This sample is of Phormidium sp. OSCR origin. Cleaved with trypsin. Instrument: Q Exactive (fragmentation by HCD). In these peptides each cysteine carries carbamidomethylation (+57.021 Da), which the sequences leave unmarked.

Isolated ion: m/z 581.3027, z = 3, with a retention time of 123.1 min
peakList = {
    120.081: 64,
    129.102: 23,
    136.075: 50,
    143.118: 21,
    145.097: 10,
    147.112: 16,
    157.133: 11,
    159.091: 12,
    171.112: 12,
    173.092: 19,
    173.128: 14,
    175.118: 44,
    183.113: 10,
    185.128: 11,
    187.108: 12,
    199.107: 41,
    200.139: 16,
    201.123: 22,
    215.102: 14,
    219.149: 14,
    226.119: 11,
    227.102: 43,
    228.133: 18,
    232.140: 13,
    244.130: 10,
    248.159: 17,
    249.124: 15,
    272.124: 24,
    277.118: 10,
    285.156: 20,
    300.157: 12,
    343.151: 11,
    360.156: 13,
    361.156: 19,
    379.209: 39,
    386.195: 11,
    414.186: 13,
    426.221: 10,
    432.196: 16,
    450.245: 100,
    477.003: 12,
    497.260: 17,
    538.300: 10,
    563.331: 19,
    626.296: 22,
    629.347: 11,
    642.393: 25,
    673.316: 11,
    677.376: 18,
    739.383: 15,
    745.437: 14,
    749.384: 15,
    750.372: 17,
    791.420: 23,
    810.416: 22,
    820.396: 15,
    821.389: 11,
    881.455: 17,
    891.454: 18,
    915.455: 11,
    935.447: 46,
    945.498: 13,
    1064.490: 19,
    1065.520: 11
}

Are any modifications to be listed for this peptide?
No reportable modification.

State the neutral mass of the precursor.
The value is 1740.886 Da, the product of (m/z − 1.00728) and 3.

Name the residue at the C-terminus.
R (arginine).

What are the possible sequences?
DGVIQHSTINNLAFGR
Probability: 98%

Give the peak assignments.
120.081 F immonium, 175.118 y1+, 232.140 y2+, 244.130 a3+, 272.124 b3+, 379.209 y3+, 450.245 y4+, 563.331 y5+, 677.376 y6+, 791.420 y7+, 820.396 b8-H2O+, 1065.520 b10+